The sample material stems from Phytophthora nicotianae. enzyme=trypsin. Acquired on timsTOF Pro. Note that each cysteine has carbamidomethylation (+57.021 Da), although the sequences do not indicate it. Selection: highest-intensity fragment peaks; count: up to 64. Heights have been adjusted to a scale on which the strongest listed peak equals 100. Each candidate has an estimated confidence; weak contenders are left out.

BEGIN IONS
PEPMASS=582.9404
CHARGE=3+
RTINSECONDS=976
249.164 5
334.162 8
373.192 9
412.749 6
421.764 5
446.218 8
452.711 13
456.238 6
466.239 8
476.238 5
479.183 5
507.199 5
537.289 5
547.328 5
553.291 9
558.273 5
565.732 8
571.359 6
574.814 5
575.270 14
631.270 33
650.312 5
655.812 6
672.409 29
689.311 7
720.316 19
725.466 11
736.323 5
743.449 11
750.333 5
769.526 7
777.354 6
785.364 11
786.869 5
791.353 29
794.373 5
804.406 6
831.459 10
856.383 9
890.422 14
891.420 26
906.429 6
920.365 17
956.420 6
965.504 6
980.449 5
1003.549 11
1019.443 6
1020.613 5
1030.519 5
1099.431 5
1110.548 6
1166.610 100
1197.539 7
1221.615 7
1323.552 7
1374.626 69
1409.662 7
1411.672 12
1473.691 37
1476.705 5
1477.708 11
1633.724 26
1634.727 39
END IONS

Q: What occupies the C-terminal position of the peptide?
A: Residue: lysine (K).

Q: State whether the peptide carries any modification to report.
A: Yes (oxidation on M12).

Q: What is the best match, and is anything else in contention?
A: ICVLGNAVHCEM[+15.9949]AEK (confident)

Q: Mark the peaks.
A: b3 373.19 | y11^2 631.27 | b13^2 736.32 | y7 920.37 | y8 1019.44 | y11-64 1197.54 | y12 1374.63 | y13 1473.69 | y14 1633.72 | y14+i 1634.73